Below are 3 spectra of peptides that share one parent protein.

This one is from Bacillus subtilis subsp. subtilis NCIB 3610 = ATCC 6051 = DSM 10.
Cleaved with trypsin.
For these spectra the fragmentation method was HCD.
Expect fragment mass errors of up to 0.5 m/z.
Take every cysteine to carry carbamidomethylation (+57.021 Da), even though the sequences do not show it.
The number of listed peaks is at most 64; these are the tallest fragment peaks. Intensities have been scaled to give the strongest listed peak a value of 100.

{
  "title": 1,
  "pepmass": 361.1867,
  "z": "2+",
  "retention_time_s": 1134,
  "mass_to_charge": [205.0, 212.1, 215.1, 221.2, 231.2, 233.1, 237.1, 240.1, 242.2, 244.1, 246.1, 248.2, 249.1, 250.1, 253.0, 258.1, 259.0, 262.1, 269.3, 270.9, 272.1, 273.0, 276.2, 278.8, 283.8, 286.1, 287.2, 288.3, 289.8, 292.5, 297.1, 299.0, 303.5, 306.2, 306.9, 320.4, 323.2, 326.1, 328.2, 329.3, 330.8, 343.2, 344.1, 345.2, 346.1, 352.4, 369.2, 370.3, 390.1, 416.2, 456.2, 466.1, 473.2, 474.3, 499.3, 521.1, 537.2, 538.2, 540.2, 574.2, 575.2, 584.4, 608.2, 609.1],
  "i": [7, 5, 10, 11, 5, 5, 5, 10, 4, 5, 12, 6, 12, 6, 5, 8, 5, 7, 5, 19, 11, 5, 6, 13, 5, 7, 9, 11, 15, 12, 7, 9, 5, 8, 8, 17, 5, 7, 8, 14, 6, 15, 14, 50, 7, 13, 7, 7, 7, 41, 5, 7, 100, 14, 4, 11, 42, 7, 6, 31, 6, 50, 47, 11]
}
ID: M(ox)TGAGLR, strong
Assigned peaks: 288.3 [y2], 345.2 [y3], 416.2 [y4], 473.2 [y5], 574.2 [y6], 249.1 [b2], 306.2 [b3], 328.2 [y3-NH3], 221.2 [a2], 352.4 [p-H2O++], 474.3 [y5 isotope], 575.2 [y6 isotope]

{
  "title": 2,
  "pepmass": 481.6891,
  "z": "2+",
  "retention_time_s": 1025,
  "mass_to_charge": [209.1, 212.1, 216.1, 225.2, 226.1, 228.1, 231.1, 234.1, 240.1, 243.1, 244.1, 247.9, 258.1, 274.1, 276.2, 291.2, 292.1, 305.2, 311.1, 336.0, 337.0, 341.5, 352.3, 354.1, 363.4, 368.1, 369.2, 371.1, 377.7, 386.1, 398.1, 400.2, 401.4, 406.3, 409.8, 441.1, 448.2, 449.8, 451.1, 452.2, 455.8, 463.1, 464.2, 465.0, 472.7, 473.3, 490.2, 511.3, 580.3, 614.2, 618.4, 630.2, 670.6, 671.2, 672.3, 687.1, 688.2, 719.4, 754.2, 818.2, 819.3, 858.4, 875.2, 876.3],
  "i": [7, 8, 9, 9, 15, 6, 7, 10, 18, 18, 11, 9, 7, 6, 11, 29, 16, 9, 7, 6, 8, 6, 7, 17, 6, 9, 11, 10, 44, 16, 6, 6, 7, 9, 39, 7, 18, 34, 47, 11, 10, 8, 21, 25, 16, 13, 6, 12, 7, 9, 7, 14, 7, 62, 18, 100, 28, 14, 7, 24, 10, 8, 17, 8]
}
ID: SGM(ox)GYCGSK, very strong
Assigned peaks: 234.1 [y2], 291.2 [y3], 451.1 [y4], 226.1 [y4++], 614.2 [y5], 671.2 [y6], 336.0 [y6++], 818.2 [y7], 409.8 [y7++], 875.2 [y8], 292.1 [b3], 216.1 [y2-H2O], 472.7 [p-H2O++], 452.2 [y4 isotope], 672.3 [y6 isotope], 819.3 [y7 isotope], 876.3 [y8 isotope]

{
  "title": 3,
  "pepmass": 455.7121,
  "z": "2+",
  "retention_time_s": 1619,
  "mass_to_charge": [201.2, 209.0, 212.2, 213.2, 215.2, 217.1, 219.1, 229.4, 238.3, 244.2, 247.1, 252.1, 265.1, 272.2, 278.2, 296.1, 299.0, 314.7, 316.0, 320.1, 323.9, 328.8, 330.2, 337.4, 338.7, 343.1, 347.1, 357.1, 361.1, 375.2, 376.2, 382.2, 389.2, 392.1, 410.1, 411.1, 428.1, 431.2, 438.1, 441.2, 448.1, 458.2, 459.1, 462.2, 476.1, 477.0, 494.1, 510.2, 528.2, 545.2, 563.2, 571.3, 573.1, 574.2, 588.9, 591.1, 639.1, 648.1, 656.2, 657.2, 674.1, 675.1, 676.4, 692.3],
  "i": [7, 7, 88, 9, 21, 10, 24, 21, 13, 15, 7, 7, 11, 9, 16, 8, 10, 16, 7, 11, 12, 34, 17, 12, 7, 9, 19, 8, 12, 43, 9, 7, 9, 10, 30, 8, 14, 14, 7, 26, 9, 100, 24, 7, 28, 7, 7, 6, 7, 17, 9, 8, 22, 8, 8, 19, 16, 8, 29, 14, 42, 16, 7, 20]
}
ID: ESPNYTIS, strong
Assigned peaks: 219.1 [y2], 320.1 [y3], 217.1 [b2], 428.1 [b4], 591.1 [b5], 692.3 [b6], 201.2 [y2-H2O], 676.4 [y6-H2O], 296.1 [b3-H2O], 410.1 [b4-H2O], 573.1 [b5-H2O]

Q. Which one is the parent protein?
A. Inosine-5'-monophosphate dehydrogenase (guaB, P21879).

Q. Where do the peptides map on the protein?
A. SGMGYCGSK (441-449), MTGAGLR (463-469), ESPNYTIS (481-488).

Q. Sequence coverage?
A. covered=24; length=488 residues; coverage=5%